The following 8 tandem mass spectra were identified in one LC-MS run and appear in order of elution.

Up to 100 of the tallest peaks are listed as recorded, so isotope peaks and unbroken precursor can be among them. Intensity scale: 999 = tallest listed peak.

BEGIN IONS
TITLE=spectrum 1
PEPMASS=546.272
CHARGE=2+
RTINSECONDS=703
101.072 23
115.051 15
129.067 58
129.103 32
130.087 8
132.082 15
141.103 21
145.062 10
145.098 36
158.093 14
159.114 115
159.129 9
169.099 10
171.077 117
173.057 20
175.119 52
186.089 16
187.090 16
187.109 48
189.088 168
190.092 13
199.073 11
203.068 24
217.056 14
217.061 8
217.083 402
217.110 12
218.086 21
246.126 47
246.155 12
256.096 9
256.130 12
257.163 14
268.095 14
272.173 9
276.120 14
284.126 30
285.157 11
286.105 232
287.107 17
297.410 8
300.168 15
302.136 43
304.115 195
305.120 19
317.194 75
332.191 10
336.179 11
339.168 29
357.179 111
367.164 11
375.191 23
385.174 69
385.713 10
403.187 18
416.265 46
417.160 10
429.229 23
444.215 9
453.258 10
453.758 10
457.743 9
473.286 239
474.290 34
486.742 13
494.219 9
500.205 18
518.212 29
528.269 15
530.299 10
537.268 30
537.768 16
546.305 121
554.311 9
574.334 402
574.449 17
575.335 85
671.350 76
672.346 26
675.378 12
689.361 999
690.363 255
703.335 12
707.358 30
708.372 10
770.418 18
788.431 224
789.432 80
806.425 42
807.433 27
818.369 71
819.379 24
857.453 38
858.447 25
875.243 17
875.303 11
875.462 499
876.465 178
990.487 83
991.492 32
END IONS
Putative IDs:
1. TDSVDTGVAAR: 99%
Source protein: Polyisoprenoid-binding protein (C3Y92_03155, A0A4P6HGM1)
Location: 115-125
What each peak is: y1-NH3 158.093; int SV-CO 159.114; int SV-H2O 169.099; y1 175.119; int SV 187.109; a2 189.088; a2 iso1 190.092; b2-H2O 199.073; int DS 203.068; b2 217.083; b2 iso1 218.086; y2 246.155; a3 276.120; int DSV-H2O 284.126; b3-H2O 286.105; b3-H2O iso1 287.107; y3-NH3 300.168; int DSV 302.136; b3 304.115; b3 iso1 305.120; y3 317.194; y7-H2O++ 336.179; a4 375.191; b4-H2O 385.174; y8-H2O++ 385.713; b4 403.187; y4 416.265; int DSVD 417.160; y9-H2O++ 429.229; y5 473.286; y5 iso1 474.290; y10-H2O++ 486.742; b5-H2O 500.205; b5 518.212; prec-H2O++ 537.268; prec-H2O++ iso1 537.768; y6 574.334; y6 iso1 575.335; y7-H2O 671.350; y7 689.361; y7 iso1 690.363; y8-H2O 770.418; y8 788.431; y8 iso1 789.432; y9-H2O 857.453; y9 875.462; y9 iso1 876.465; y10 990.487; y10 iso1 991.492

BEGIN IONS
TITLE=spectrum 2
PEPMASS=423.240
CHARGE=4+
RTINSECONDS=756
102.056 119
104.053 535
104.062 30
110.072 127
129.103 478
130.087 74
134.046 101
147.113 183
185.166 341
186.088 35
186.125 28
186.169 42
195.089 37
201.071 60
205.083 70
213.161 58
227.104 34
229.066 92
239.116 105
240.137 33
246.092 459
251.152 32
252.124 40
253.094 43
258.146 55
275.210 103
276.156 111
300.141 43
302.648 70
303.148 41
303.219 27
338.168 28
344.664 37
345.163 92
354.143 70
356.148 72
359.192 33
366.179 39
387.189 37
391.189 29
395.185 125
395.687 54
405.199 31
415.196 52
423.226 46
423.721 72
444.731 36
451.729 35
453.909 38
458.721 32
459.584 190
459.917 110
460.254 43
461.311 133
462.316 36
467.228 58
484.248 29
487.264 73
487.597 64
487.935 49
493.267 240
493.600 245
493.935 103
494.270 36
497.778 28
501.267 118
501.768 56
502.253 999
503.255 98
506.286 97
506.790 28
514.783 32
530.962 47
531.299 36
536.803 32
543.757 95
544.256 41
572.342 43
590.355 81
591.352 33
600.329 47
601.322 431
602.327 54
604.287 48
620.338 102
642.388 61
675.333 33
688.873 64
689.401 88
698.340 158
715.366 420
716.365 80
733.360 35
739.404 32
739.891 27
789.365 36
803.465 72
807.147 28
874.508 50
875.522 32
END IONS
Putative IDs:
1. VITHDIHANVESVKK: 99%
Source protein: Heat resistance protein YfdX1 (C3Y92_06055, A0A4P6HIE6)
Location: 122-136
What each peak is: immonium E 102.056; immonium H 110.072; y1-H2O 129.103; y1-NH3 130.087; y1 147.113; a2 185.166; a2 iso1 186.169; b2 213.161; y2 275.210; int THD 354.143; int HDI 366.179; y12+++ 459.584; y12+++ iso1 459.917; y12+++ iso2 460.254; y4 461.311; y4 iso1 462.316; int ITHD 467.228; y13+++ 493.267; y13+++ iso1 493.600; y13+++ iso2 493.935; y13+++ iso3 494.270; y9-NH3++ 497.778; b9++ 501.267; b9++ iso1 501.768; y9++ 506.286; y9++ iso1 506.790; y14+++ 530.962; y14+++ iso1 531.299; y5-H2O 572.342; y5 590.355; y11++ 620.338; y12++ 688.873; y7 803.465; y8 874.508
Another precursor seems to contribute: MNVPEEK [z=2] - b2 246.092; y2 276.156; b3 345.163; y3 405.199; y4 502.253; y5 601.322; y6 715.366

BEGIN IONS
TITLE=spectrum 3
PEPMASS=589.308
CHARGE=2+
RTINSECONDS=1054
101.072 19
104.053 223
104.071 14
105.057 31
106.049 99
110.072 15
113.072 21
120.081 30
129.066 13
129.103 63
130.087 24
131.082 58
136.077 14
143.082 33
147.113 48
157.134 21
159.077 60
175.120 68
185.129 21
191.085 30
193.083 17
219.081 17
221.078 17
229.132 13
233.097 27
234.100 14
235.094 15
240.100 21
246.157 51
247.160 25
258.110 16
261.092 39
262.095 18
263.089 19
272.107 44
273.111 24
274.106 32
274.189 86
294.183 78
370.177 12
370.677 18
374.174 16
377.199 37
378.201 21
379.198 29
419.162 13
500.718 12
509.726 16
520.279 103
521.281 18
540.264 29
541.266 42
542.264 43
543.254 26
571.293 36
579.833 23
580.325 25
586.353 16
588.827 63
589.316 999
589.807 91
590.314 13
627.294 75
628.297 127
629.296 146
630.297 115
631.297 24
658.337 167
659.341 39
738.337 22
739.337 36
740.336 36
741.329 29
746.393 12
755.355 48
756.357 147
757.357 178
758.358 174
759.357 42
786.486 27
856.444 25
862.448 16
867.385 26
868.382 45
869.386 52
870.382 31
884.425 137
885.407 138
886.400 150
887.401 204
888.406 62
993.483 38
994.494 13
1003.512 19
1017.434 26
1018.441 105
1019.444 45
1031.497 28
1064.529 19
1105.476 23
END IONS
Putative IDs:
1. LAMARDPEFK: 99%
Source protein: (Fe-S)-binding protein (C3Y92_09480, A0A4P6HN49)
Location: 299-308
What each peak is: immonium M 104.053; immonium M iso1 105.057; immonium F 120.081; y1-H2O 129.103; y1-NH3 130.087; y1 147.113; a2 157.134; b2 185.129; y2 294.183; int PEF 374.174; y4 520.279; y4 iso1 521.281; b6 658.337; b6 iso1 659.341; a8 856.444; y7 862.448; b8 884.425; y8 993.483; y8 iso1 994.494; a9 1003.512; b9 1031.497; y9 1064.529

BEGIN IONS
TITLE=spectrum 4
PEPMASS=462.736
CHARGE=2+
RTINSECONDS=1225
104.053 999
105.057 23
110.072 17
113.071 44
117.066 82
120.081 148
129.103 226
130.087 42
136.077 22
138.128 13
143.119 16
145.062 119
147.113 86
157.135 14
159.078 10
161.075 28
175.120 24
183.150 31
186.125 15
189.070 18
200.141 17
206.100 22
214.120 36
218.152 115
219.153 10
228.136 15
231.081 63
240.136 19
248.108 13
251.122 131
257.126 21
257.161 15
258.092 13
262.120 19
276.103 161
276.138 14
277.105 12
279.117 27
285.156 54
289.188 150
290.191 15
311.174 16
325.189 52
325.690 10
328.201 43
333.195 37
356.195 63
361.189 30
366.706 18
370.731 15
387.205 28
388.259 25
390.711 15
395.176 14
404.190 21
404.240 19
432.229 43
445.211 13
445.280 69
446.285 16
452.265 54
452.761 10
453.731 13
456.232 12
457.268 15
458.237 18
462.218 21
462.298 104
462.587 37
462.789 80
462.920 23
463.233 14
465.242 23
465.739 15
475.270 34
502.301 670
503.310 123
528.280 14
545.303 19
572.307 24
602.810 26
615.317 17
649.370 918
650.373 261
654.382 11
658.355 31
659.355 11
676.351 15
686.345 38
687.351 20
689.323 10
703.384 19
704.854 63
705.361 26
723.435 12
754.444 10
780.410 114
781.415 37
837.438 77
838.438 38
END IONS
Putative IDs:
1. SGMFGGVAAK: 99%
Source protein: L-glutamate gamma-semialdehyde dehydrogenase (C3Y92_01280, A0A4V0YQD7)
Location: 94-103
What each peak is: immonium M 104.053; immonium M iso1 105.057; a2 117.066; immonium F 120.081; y1-H2O 129.103; y1-NH3 130.087; b2 145.062; y1 147.113; int GM-CO 161.075; int GM 189.070; y2-H2O 200.141; int GGV 214.120; y2 218.152; y2 iso1 219.153; int GVA 228.136; a3 248.108; int MF-CO 251.122; b3-H2O 258.092; int FGG 262.120; b3 276.103; b3 iso1 277.105; int MF 279.117; int GGVA 285.156; y3 289.188; y3 iso1 290.191; y7++ 325.189; y7++ iso1 325.690; int FGGV 361.189; y4 388.259; y8++ 390.711; y5 445.280; y5 iso1 446.285; prec-H2O++ 453.731; y6 502.301; y7 649.370; y7 iso1 650.373; y8 780.410; y8 iso1 781.415; y9 837.438; y9 iso1 838.438

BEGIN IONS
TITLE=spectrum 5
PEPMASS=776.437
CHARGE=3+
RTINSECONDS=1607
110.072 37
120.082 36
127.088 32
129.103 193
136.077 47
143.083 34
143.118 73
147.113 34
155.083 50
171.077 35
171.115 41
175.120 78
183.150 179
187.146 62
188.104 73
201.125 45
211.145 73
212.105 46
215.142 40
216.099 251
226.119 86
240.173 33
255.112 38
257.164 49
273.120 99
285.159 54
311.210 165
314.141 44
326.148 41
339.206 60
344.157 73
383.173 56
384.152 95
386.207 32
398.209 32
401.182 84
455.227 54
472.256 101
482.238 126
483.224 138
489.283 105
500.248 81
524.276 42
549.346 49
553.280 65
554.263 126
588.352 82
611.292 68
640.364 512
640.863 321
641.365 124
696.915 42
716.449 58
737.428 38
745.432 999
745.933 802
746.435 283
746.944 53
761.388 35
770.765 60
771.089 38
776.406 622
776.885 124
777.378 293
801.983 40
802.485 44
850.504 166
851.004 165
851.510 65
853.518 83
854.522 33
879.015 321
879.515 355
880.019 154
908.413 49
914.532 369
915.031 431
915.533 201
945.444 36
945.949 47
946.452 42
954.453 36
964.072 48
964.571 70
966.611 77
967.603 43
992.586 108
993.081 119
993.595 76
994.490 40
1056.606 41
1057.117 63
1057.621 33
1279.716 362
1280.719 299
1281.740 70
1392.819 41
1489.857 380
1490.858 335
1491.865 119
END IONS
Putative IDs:
1. NTGAGVAGPIPLPTDIHKVTVNR: 99%
Source protein: Small ribosomal subunit protein uS10 (rpsJ, A0A4P6HP34)
Location: 34-56
What each peak is: immonium H 110.072; int GP-CO 127.088; int VA-CO 143.118; int GP 155.083; int VA 171.115; y1 175.120; int PI-CO 183.150; a2 188.104; int VT 201.125; int PI 211.145; b2 216.099; int AGP 226.119; b3-H2O 255.112; b3 273.120; int GAGV 285.159; b4-H2O 326.148; int AGPI 339.206; b4 344.157; b5-H2O 383.173; b5-NH3 384.152; b5 401.182; y4-NH3 472.256; b6-H2O 482.238; b6-NH3 483.224; y4 489.283; b6 500.248; int PLPTD 524.276; b7-H2O 553.280; b7-NH3 554.263; y5 588.352; b8-NH3 611.292; y11++ 640.364; y11++ iso1 640.863; y11++ iso2 641.365; y12++ 696.915; y6 716.449; y13++ 745.432; y13++ iso1 745.933; y13++ iso2 746.435; prec-NH3+++ 770.765; y14++ 801.983; y14++ iso1 802.485; y15++ 850.504; y15++ iso1 851.004; y15++ iso2 851.510; y7 853.518; y7 iso1 854.522; y16++ 879.015; y16++ iso1 879.515; y16++ iso2 880.019; y17++ 914.532; y17++ iso1 915.031; y17++ iso2 915.533; y18++ 964.072; y18++ iso1 964.571; y8 966.611; y19++ 992.586; y19++ iso1 993.081; y21++ 1056.606; y21++ iso1 1057.117; y21++ iso2 1057.621; y11 1279.716; y11 iso1 1280.719; y12 1392.819; y13 1489.857; y13 iso1 1490.858; y13 iso2 1491.865

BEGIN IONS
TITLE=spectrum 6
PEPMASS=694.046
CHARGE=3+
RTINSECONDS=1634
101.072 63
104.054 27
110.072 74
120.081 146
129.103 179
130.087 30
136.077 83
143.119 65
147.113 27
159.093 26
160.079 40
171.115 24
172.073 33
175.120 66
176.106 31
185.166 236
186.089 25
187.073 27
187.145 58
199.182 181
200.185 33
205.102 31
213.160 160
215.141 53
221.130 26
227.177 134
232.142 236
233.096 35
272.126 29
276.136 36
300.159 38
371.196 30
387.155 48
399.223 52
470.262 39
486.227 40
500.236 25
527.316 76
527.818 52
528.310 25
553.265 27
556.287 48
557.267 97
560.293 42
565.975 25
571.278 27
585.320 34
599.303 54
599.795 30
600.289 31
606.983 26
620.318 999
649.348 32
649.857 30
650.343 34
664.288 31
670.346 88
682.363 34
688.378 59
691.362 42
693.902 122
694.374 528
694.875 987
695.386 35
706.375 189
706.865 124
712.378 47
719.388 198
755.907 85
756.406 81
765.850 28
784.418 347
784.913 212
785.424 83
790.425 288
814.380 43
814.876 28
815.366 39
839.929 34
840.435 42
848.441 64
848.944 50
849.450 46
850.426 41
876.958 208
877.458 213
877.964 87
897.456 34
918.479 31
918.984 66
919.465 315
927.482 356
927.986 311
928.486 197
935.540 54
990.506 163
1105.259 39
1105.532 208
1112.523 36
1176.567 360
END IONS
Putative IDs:
1. LLTGQGVNEDAAVVRLPDGR: 99%
Source protein: Selenide, water dikinase (selD, A0A4P6HK79)
Location: 38-57
What each peak is: immonium Q 101.072; y1 175.120; a2 199.182; a2 iso1 200.185; b2 227.177; y2 232.142; int EDAA 387.155; y10++ 527.316; y10++ iso1 527.818; y12++ 649.348; prec-NH3+++ 688.378; y13++ 706.375; y14++ 755.907; y14++ iso1 756.406; y15++ 784.418; y15++ iso1 784.913; y16-NH3++ 839.929; y16-NH3++ iso1 840.435; y16++ 848.441; y16++ iso1 848.944; y16++ iso2 849.450; y17++ 876.958; y17++ iso1 877.458; y17++ iso2 877.964; y18-H2O++ 918.479; y18-H2O++ iso1 918.984; y18++ 927.482; y18++ iso1 927.986; y18++ iso2 928.486
Another precursor seems to contribute: VLADAEAVPGFSGR [z=2] - b2 213.160; b5 470.262; b6 599.303; y6 620.318; b7 670.346; y7 719.388; y8 790.425; y9 919.465; y10 990.506; y11 1105.532; y12 1176.567

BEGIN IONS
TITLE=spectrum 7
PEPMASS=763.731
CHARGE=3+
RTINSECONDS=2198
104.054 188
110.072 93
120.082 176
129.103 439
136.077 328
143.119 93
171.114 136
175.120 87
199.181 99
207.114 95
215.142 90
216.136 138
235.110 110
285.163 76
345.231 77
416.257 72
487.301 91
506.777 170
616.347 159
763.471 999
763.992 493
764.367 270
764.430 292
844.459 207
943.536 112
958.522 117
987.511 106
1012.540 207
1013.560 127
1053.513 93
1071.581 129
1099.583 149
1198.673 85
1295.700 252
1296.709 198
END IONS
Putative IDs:
1. AGMNEYLSKPVSPADLEAALGR: 90%
Source protein: Sensory/regulatory protein RpfC (C3Y92_11755, A0A4P6HRE3)
Location: 467-488
What each peak is: immonium M 104.054; immonium Y 136.077; int LG-CO 143.119; int LG 171.114; y1 175.120; int SK 216.136; y3 345.231; y4 416.257; y5 487.301; y10++ 506.777; y6 616.347; y8 844.459; y18++ 958.522; y10 1012.540; y11 1099.583; y13 1295.700; y13 iso1 1296.709

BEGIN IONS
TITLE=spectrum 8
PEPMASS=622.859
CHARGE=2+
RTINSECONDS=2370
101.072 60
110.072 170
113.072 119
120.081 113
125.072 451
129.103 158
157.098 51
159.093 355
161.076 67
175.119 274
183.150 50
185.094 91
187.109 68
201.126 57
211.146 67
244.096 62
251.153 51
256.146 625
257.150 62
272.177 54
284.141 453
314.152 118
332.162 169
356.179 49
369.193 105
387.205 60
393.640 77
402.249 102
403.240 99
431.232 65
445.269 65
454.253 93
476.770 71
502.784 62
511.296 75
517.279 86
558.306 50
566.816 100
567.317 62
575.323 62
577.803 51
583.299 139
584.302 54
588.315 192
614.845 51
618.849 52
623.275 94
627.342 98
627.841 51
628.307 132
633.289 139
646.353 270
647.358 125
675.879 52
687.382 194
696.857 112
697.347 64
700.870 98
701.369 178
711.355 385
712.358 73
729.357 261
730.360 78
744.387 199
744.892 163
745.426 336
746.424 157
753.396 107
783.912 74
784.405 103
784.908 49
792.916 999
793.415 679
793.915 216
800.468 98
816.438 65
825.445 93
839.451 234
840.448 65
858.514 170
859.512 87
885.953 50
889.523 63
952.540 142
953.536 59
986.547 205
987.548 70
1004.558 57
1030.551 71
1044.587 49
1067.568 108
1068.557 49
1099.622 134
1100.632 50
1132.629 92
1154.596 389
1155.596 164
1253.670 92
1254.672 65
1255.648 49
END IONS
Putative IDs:
1. LSWLVAEISAR: 90%
Source protein: Pyruvate carboxylase (C3Y92_12890, A0A4P6HN69)
Location: 473-483
What each peak is: immonium W 159.093; y1 175.119; b2 201.126; b3-H2O 369.193; b3 387.205; y5 575.323; y6 646.353; y6 iso1 647.358; y7 745.426; y7 iso1 746.424; y8 858.514; y8 iso1 859.512; y9 1044.587

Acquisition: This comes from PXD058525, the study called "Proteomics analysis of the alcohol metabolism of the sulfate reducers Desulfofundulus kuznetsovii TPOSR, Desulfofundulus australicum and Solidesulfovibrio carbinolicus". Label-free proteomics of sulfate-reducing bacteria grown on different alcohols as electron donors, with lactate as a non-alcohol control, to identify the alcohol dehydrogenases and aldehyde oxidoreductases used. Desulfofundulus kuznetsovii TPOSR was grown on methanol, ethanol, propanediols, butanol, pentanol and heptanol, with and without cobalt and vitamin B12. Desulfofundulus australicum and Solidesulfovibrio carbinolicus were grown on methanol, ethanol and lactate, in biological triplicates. Recorded for this sample: material: cells; genotype: wild type; treatment: electron donor: methanol; dose: 20 mM; medium: sulfate basal medium with cobalt and vitamin B12; time: mid-exponential phase. Cleavage enzyme: trypsin. Acquisition: HCD on Orbitrap Exploris 480.